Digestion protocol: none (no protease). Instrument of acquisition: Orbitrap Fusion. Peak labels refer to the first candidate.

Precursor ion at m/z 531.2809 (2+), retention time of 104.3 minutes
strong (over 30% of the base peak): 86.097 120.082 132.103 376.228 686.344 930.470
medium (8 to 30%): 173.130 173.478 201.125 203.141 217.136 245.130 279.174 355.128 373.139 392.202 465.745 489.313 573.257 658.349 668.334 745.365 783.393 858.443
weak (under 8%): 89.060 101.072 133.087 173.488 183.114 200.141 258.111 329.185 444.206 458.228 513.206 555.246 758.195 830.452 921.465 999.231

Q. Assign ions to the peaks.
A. 86.097 [imm. L/I]; 101.072 [imm. Q]; 120.082 [imm. F]; 132.103 [y1]; 173.130 [a2]; 183.114 [b2-H2O]; 201.125 [b2]; 217.136 [internal PF-CO]; 245.130 [internal PF]; 258.111 [internal QE]; 279.174 [y2]; 329.185 [b3]; 355.128 [internal QED-H2O]; 373.139 [internal QED]; 376.228 [y3]; 458.228 [b4]; 489.313 [y4]; 555.246 [b5-H2O]; 573.257 [b5]; 658.349 [a6]; 668.334 [b6-H2O]; 686.344 [b6]; 783.393 [b7]; 930.470 [b8]

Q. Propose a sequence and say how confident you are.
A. SIQEDLPFL
How sure: high, 99%

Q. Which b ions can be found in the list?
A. b2, b3, b4, b5, b6, b7 and b8.

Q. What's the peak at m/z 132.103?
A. m/z 132.103, ion y1, the last residue (L), charge 1+.

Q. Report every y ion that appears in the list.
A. y1, y2, y3 and y4.

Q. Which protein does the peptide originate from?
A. Protocadherin beta-16 (PCDHB16, Q9NRJ7), residues 384 to 392; it is shared, with other genes numbering 2.